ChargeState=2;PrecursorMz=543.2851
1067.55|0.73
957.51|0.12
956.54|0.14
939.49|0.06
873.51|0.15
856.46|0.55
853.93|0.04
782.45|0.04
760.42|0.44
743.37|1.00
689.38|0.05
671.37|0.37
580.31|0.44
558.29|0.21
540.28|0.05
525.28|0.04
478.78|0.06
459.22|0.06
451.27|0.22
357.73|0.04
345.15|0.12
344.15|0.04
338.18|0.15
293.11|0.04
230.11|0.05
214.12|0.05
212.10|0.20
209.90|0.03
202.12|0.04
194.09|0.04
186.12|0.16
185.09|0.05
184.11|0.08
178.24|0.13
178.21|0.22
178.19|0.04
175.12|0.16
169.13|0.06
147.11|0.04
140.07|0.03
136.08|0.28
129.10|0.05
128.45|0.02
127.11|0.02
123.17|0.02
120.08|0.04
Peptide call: QTIYEIYR
How sure: near certain, 99%
Elemental formula: C50H76N12O15; Calculated monoisotopic mass: 1084.5553 Da; Explained intensity: 47%; Cleavages seen: 7 of 7; Measured neutral mass: 1084.556 Da; Residues the ladder does not order: none
Assigned peaks: 175.12 y1, 338.18 y2, 451.27 y3, 580.31 y4, 743.37 y5, 856.46 y6, 957.51 y7, 230.11 b2, 212.10 b2-H2O, 202.12 a2, 293.11 int(YE), 136.08 imm(Y)

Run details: Organisms in this study: Spodoptera frugiperda and Trichoplusia ni. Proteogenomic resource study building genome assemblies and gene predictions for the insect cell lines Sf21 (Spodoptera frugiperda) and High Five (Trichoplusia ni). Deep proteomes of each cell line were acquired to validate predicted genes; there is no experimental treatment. Sample conditions: strain: High Five; material: cells; extract: tryptic peptides, high pH reversed-phase prefractionated; method: MaxQuant Andromeda peak list, HCD FTMS. Digestion of the proteins employed trypsin. Peaks come from MaxQuant's processed lists, in which most multiply charged fragments are given as 1+.